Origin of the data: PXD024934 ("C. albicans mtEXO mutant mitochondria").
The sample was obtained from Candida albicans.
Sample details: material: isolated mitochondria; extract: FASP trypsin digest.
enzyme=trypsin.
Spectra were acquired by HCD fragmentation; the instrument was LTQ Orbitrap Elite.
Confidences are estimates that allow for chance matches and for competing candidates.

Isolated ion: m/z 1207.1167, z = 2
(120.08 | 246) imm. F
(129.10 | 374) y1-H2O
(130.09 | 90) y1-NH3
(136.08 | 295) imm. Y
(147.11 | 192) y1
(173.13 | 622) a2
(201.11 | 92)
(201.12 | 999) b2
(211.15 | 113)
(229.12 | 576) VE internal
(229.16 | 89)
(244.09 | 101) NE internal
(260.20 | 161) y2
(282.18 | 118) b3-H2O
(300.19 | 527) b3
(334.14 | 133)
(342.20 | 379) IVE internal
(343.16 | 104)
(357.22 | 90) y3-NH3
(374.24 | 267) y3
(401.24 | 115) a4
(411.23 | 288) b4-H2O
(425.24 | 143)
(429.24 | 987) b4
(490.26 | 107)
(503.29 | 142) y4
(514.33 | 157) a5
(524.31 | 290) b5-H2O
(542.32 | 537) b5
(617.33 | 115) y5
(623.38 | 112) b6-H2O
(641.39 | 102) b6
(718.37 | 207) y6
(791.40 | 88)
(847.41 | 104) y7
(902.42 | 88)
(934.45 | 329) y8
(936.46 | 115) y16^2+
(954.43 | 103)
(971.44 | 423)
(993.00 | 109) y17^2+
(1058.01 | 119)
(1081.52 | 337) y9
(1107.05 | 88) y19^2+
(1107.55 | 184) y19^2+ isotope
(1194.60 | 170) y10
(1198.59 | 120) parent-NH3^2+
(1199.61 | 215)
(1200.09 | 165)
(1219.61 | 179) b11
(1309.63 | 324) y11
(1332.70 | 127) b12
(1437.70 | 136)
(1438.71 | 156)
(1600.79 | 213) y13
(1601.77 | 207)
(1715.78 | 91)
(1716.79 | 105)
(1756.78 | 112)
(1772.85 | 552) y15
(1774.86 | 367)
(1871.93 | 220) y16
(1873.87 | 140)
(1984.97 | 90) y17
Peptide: SIVELVGDYKDIFSETNENLK
ID confidence: secure, 99%
PTMs: none; Calculated monoisotopic mass: 2412.2060 Da; Explained intensity: 77%; Cleavages seen: 17 of 20; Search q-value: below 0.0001; From protein: V-type proton ATPase subunit (VMA6, A0A1D8PKX3); Order not shown by the fragments: S1-I2, G7-D8, Y9-K10